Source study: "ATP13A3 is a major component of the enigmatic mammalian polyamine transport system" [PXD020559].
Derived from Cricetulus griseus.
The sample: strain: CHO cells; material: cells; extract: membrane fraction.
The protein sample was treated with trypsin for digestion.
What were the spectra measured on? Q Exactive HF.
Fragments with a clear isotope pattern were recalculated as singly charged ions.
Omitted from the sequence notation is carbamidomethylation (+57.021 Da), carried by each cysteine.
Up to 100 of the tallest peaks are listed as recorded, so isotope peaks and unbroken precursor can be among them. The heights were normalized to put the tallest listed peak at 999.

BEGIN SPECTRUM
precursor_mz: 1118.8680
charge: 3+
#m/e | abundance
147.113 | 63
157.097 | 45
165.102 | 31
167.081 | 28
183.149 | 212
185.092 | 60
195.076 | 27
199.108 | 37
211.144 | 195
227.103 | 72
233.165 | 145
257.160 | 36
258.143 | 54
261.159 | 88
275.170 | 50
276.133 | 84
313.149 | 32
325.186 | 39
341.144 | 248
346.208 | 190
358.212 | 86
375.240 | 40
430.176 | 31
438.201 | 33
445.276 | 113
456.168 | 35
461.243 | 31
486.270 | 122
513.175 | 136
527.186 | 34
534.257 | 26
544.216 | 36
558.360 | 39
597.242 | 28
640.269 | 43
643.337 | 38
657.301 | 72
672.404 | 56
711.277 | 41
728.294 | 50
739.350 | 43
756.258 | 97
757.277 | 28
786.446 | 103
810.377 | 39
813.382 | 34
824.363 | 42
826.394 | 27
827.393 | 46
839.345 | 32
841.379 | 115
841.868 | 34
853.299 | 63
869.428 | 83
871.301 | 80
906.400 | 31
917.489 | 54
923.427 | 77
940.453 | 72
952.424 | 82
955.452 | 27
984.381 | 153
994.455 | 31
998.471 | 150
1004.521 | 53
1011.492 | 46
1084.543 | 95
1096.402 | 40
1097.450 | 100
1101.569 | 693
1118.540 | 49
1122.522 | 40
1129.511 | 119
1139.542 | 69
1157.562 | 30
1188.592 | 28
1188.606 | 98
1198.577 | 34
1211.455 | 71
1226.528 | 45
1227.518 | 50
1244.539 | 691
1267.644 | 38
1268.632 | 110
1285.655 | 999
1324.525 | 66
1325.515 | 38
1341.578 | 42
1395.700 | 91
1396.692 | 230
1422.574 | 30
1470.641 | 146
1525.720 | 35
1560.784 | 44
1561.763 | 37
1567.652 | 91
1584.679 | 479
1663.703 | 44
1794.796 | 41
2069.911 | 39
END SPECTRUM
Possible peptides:
  FILDGWHEMDPENPLFQPSPSMNNLVAQK, probability 99%
PTMs: none
Elemental formula: C151H224N38O45S2
Monoisotopic mass: 3353.5849 Da
Error: -0.8 ppm
Share of listed intensity explained: 74%
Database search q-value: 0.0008
Matched peaks: y12 (1285.66) | y10 (1101.57) | b10 (1244.54) | b13 (1584.68) | internal PEN (341.14) | y13-17 (1396.69) | internal PL-28 (183.15) | internal PL (211.14) | y3 (346.21) | b8 (998.47) | b12 (1470.64) | a2 (233.17) | internal HEMD (513.18) | internal PLFQ (486.27) | b9 (1129.51) | y4 (445.28) | y12-17 (1268.63) | y7 (786.45) | y11 (1188.61) | y10-17 (1084.54) | y13-18 (1395.70) | b13-17 (1567.65) | b2 (261.16) | internal PLF (358.21) | internal FQ (276.13) | b7 (869.43) | internal PE (227.10) | internal PSMNNL (657.30) | y1 (147.11) | internal PS (185.09) | y6 (672.40) | y2-17 (258.14) | y8 (917.49) | y9 (1004.52) | y2 (275.17) | internal PS-28 (157.10) | b10-18 (1226.53) | y14 (1560.78) | b14-18 (1663.70) | y5 (558.36) | internal NPL (325.19) | y12-18 (1267.64) | y12^2 (643.34) | internal PE-28 (199.11) | internal PSMNN (544.22) | y2-18 (257.16) | internal PENP (438.20) | internal QPS (313.15) | y26^3 (994.46) | internal PSMN (430.18) | internal PS-18 (167.08)